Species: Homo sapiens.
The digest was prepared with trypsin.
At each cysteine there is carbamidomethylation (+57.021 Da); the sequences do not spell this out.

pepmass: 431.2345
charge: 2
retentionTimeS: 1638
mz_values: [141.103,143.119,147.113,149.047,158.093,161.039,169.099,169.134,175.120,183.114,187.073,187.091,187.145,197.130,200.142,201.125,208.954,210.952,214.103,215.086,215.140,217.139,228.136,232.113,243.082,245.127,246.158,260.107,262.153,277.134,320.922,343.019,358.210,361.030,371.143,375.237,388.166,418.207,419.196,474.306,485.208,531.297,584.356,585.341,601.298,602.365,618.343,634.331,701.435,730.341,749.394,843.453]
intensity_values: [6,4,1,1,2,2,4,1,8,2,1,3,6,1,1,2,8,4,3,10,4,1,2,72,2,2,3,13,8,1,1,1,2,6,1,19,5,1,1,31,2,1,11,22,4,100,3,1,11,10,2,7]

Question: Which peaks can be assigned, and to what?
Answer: {"175.120": "y1", "262.153": "y2", "375.237": "y3", "474.306": "y4", "602.365": "y5", "701.435": "y6", "260.107": "b2", "388.166": "b3", "158.093": "y1-NH3", "245.127": "y2-NH3", "358.210": "y3-NH3", "584.356": "y5-H2O", "585.341": "y5-NH3", "371.143": "b3-NH3", "232.113": "a2", "183.114": "int. LS-H2O", "200.142": "int. VQ-CO", "201.125": "int. LS", "228.136": "int. VQ"}

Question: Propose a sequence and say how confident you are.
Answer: {"CVQVLSR": "firm, 99%"}

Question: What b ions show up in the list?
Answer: b2 and b3.